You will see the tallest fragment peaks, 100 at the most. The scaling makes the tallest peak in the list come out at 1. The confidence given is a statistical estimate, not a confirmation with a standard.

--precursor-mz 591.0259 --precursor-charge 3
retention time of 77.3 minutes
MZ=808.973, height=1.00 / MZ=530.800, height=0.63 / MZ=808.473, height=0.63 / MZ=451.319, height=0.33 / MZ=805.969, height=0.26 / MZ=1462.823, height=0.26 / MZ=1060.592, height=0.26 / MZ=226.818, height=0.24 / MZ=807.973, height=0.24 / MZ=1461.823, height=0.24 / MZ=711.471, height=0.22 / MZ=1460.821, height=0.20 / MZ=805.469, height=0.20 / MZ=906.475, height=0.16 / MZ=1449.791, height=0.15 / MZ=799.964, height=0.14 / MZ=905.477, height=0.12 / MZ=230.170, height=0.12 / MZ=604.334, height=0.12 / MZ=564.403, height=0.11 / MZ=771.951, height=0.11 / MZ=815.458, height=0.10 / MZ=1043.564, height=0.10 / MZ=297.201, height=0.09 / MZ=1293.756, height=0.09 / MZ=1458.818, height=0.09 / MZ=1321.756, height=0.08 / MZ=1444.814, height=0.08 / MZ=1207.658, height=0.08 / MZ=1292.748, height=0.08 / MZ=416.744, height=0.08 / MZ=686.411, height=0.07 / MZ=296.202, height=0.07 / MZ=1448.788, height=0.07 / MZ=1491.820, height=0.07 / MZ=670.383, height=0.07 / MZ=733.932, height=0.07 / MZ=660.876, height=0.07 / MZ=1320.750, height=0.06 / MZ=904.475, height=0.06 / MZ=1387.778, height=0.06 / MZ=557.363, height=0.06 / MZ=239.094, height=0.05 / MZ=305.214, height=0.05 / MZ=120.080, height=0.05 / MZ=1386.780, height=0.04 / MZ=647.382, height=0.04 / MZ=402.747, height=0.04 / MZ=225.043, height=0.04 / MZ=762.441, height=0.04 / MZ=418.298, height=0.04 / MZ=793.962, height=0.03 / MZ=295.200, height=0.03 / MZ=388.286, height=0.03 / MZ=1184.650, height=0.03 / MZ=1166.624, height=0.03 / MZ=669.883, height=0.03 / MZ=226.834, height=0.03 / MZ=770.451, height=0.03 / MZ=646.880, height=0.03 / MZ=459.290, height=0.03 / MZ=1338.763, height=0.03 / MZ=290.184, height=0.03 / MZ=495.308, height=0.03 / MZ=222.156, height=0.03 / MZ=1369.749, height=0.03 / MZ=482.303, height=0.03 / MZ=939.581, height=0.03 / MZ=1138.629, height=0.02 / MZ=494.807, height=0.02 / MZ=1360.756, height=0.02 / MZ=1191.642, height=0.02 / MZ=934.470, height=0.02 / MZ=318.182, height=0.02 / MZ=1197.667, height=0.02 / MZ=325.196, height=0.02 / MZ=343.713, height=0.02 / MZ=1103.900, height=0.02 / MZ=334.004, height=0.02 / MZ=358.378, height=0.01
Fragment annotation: y1 +K[+304.2071] at 451.319, y2 +L at 564.403, y3 +F at 711.471, y5 +LD at 939.581, y7 +EE at 1197.667, b1 +[+304.2071]-L at 418.298, b4++ +REE at 416.744, b6 +LD at 1060.592, b6++ at 530.800, b7 +F at 1207.658, b7++ at 604.334, b8 +L at 1320.750, b8++ at 660.876, b3-NH3 at 686.411, b3-NH3++ at 343.713, b4-NH3 at 815.458, b6-NH3 at 1043.564, a8 at 1292.748, imm(F) at 120.080, tag ion at 305.214, a8 iso1 at 1293.756, b8 iso1 at 1321.756
Rank 1: [+304.2071]-LREELDFLK[+304.2071] [secure, 99%]
PTMs: a TMTpro tag on the N-terminus and a TMTpro tag on K9 | Elemental formula: C69[13C]14H137N15[15N]4O22 | Calculated mass: 1770.0537 Da | Mass error: +1.2 ppm | Share of listed intensity explained: 32% | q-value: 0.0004 | Observed mass: 1770.056 Da

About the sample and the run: For digestion, trypsin was used. Instrument: Orbitrap Fusion Lumos.